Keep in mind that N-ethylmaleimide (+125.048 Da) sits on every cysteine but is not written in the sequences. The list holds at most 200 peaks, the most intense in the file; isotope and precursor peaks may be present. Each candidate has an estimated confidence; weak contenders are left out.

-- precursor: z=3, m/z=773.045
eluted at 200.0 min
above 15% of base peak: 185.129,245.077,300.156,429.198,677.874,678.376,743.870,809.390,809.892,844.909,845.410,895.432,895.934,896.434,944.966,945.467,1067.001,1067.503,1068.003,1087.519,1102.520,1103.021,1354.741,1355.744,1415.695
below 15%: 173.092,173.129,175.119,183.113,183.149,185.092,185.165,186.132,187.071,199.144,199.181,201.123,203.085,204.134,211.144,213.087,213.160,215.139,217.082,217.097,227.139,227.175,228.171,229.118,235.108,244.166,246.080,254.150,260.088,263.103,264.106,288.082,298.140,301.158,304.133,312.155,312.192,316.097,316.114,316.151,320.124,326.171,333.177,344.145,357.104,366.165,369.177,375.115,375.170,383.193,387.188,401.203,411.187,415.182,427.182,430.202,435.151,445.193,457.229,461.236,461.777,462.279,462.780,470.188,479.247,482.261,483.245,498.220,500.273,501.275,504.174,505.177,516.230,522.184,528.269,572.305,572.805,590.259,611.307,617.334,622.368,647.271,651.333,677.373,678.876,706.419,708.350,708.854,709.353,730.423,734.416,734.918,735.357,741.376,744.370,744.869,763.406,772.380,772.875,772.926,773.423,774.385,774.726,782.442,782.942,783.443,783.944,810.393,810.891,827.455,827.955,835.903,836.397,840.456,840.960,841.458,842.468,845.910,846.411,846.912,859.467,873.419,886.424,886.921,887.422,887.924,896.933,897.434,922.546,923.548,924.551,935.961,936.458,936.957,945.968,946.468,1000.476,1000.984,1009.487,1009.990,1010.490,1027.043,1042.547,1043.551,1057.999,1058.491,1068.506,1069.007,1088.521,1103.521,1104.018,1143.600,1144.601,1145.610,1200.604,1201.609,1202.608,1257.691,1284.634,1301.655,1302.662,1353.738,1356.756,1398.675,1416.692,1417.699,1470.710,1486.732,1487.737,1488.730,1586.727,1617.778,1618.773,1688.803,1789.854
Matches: {"LADEVTAMANTLCELRQEGK": 0.99}
Chemical formula: C96H161N27O35S2
Bond coverage: 18 of 19
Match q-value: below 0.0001
Neutral mass: 2316.113 Da
Stretches of unproven order: G19-K20
Assignments: 895.432: y15^2+, 895.934: y15^2+ iso1, 1067.001: y18^2+, 844.909: y14^2+, 944.966: y16^2+, 809.390: y13^2+, 1067.503: y18^2+ iso1, 896.434: y15^2+ iso2, 245.077: internal DE, 945.467: y16^2+ iso1, 845.410: y14^2+ iso1, 300.156: b3, 185.129: b2, 1068.003: y18^2+ iso2, 809.892: y13^2+ iso1, 1103.021: y19^2+ iso1, 1102.520: y19^2+, 743.870: y12^2+, 429.198: b4, 1415.695: y11, 1087.519: y8, 1009.487: y17^2+, 1486.732: y12, 344.145: internal DEV, 896.933: y15^2+ iso3, 316.114: internal ADE, 204.134: y2, 1009.990: y17^2+ iso1, 945.968: y16^2+ iso2, 1200.604: y9, 845.910: y14^2+ iso2, 744.370: y12^2+ iso1, 401.203: a4, 886.921: y15-NH3^2+, 708.350: y11^2+, 1103.521: y19^2+ iso2, 1301.655: y10, 415.182: internal ADEV, 1487.737: y12 iso1, 1416.692: y11 iso1, 201.123: internal VT, 1617.778: y13, 217.082: internal DE-CO, 500.273: a5, 810.393: y13^2+ iso2, 1088.521: y8 iso1, 886.424: y15-H2O^2+, 1068.506: y18^2+ iso3, 617.334: y5, 187.071: internal AD, 1000.984: y17-H2O^2+ iso1, 859.467: y7, 730.423: y6, 1201.609: y9 iso1, 744.869: y12^2+ iso2, 1302.662: y10 iso1, 304.133: internal TAM, 708.854: y11^2+ iso1, 1010.490: y17^2+ iso2, 1000.476: y17-H2O^2+, 528.269: b5, 316.151: y3-NH3, 1104.018: y19^2+ iso3, 846.411: y14^2+ iso3, 1398.675: y11-NH3, 229.118: internal EV, 1688.803: y14, 651.333: y10^2+, 946.468: y16^2+ iso3, 1057.999: y18-H2O^2+, 836.397: y14-NH3^2+, 183.113: internal VT-H2O, 936.458: y16-H2O^2+ iso1, 301.158: b3 iso1, 173.129: internal VT-CO, 411.187: b4-H2O, 445.193: internal DEVT, 1789.854: y15, 935.961: y16-H2O^2+, 246.080: internal DE iso1, 461.236: y4, 887.422: y15-NH3^2+ iso1, 936.957: y16-H2O^2+ iso2, 430.202: b4 iso1, 186.132: b2 iso1, 1417.699: y11 iso2, 1618.773: y13 iso1, 203.085: internal AM, 1202.608: y9 iso2, 1488.730: y12 iso2, 835.903: y14-H2O^2+, 333.177: y3, 887.924: y15-NH3^2+ iso2, 215.139: internal TL, 611.307: b6-H2O, 1284.634: y10-NH3, 173.092: internal TA, 709.353: y11^2+ iso2, 810.891: y13^2+ iso3, 501.275: a5 iso1, 735.357: y12-NH3^2+, 375.170: internal TAMA

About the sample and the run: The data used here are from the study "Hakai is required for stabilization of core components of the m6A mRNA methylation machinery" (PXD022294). Species sampled: Drosophila melanogaster. The sample: strain: S2R+; material: cells; genotype: control knockdown (lacZ dsRNA). The proteins were cleaved with trypsin. How were the spectra acquired? On Q Exactive Plus, using HCD.